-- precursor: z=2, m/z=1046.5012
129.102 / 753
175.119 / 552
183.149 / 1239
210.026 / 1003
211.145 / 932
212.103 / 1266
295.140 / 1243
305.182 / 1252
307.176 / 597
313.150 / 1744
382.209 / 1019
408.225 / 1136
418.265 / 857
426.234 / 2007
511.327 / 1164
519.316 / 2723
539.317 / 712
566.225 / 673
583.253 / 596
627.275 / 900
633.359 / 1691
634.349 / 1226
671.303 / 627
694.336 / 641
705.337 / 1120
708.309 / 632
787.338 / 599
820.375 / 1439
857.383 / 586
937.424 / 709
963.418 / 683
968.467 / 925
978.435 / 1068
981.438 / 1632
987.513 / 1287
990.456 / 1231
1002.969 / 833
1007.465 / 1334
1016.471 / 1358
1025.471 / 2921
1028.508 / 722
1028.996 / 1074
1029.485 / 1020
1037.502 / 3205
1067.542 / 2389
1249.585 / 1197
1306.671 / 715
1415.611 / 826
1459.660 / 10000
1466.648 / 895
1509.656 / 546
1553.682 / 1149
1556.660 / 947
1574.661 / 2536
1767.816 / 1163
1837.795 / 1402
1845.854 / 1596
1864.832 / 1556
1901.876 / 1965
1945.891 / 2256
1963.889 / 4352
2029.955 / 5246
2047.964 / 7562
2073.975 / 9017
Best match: LPNTLSGGGGNVPAADNTLGTK and a calcium ion in place of two protons (+37.947 Da), position not fixed by the fragments
ID confidence: 90%
Protein's organism: Candidatus Methylomirabilis
Identified fragments:
129.102 / 753 <y1-H2O>
175.119 / 552 <?>
183.149 / 1239 <a2>
210.026 / 1003 <?>
211.145 / 932 <b2>
212.103 / 1266 <internal PN>
295.140 / 1243 <internal PNT-H2O>
305.182 / 1252 <y3>
307.176 / 597 <b3-H2O>
313.150 / 1744 <internal PNT>
382.209 / 1019 <internal NVPA>
408.225 / 1136 <b4-H2O>
418.265 / 857 <y4>
426.234 / 2007 <b4>
511.327 / 1164 <?>
519.316 / 2723 <y5>
539.317 / 712 <b5>
566.225 / 673 <?>
583.253 / 596 <?>
627.275 / 900 <?>
633.359 / 1691 <y6>
634.349 / 1226 <?>
671.303 / 627 <?>
694.336 / 641 <?>
705.337 / 1120 <?>
708.309 / 632 <?>
787.338 / 599 <?>
820.375 / 1439 <?>
857.383 / 586 <y8>
937.424 / 709 <?>
963.418 / 683 <?>
968.467 / 925 <b11>
978.435 / 1068 <?>
981.438 / 1632 <y21-NH3^2>
987.513 / 1287 <?>
990.456 / 1231 <?>
1002.969 / 833 <?>
1007.465 / 1334 <y10-H2O>
1016.471 / 1358 <?>
1025.471 / 2921 <y10>
1028.508 / 722 <?>
1028.996 / 1074 <?>
1029.485 / 1020 <?>
1037.502 / 3205 <precursor-H2O^2>
1067.542 / 2389 <b12>
1249.585 / 1197 <?>
1306.671 / 715 <b15>
1415.611 / 826 <?>
1459.660 / 10000 <b16>
1466.648 / 895 <y16>
1509.656 / 546 <?>
1553.682 / 1149 <y17>
1556.660 / 947 <b17-NH3>
1574.661 / 2536 <?>
1767.816 / 1163 <y19>
1837.795 / 1402 <?>
1845.854 / 1596 <?>
1864.832 / 1556 <y20-NH3>
1901.876 / 1965 <?>
1945.891 / 2256 <b21>
1963.889 / 4352 <?>
2029.955 / 5246 <?>
2047.964 / 7562 <?>
2073.975 / 9017 <?>

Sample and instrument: The material is from Candidatus Methylomirabilis lanthanidiphila. Sample details: material: enriched S-layer patches from bioreactor enrichment culture; medium: nitrite mineral medium with methane; extract: S-layer enrichment (SDS boiling, ultracentrifugation). The protease used was trypsin. Acquisition instrument: Q Exactive.